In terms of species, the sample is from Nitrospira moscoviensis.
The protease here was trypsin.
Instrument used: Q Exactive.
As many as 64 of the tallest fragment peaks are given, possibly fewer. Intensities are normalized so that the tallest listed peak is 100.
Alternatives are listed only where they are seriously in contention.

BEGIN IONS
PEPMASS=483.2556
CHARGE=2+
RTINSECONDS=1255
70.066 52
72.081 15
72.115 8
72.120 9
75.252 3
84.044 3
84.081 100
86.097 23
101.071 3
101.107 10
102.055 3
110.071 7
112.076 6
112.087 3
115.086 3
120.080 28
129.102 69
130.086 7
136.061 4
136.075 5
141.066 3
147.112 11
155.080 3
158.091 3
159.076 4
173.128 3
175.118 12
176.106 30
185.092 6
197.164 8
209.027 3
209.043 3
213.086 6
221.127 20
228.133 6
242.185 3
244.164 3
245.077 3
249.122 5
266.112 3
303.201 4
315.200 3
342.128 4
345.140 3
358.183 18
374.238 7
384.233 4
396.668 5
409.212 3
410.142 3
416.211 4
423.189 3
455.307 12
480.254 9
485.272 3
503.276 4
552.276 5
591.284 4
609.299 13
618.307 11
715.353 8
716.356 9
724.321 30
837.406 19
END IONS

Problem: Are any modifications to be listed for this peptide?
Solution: None to report.

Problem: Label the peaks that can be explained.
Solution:
immonium K-17: 84.081
y6: 724.321
immonium F: 120.080
immonium L/I: 86.097
y7: 837.406
y5: 609.299
y1: 175.118
a1: 101.107
y4: 480.254
y5-18: 591.284
immonium R-17: 112.087
immonium E-18: 84.044
y1-17: 158.091
b2: 242.185
immonium E: 102.055

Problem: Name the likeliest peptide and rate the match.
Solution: KLDEASFR
P(correct): 0.99